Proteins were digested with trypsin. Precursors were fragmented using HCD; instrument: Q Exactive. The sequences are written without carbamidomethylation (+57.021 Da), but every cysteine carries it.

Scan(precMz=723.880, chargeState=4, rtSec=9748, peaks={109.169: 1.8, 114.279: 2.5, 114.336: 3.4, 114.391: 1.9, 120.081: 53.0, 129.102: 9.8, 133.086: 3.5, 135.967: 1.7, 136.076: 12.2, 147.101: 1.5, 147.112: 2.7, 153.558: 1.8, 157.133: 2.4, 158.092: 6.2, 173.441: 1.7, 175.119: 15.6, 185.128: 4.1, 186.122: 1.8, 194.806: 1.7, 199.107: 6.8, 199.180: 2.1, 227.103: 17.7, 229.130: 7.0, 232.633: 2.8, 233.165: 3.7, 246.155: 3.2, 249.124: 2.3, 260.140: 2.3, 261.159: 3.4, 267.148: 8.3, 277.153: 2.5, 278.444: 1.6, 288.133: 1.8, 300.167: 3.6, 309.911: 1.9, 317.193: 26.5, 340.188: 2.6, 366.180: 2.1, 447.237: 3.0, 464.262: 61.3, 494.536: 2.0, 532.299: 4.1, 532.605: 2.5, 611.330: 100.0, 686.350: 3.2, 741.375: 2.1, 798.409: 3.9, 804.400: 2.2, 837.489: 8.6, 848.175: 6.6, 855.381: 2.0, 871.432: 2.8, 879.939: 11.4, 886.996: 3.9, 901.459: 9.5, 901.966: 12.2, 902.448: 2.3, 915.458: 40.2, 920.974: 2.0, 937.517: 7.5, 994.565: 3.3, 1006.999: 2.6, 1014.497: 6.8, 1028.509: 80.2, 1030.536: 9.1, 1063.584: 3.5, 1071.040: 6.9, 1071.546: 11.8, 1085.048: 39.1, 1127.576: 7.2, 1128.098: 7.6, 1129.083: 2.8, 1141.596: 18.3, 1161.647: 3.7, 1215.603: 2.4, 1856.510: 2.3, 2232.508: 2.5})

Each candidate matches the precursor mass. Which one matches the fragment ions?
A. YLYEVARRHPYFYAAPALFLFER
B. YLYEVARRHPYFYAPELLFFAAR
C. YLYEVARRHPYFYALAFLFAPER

B, that is, YLYEVARRHPYFYAPELLFFAAR.

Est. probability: 0.99
Peaks accounted for:
- 120.081: imm(F)
- 136.076: imm(Y)
- 158.092: y1-NH3
- 175.119: y1
- 199.107: internal PE-CO
- 227.103: internal PE
- 229.130: y2-NH3
- 232.633: y4++
- 233.165: internal LF-CO
- 246.155: y2
- 261.159: internal LF
- 277.153: b2
- 300.167: y3-NH3
- 317.193: y3
- 340.188: internal PEL
- 366.180: internal FFA
- 447.237: y4-NH3
- 464.262: y4
- 532.299: y9++
- 532.605: b12+++
- 611.330: y5
- 798.409: b12++
- 837.489: y7
- 871.432: b13-NH3++
- 879.939: b13++
- 915.458: b14++
- 1028.509: b16++
- 1063.584: y9
- 1085.048: b17++
- 1141.596: b18++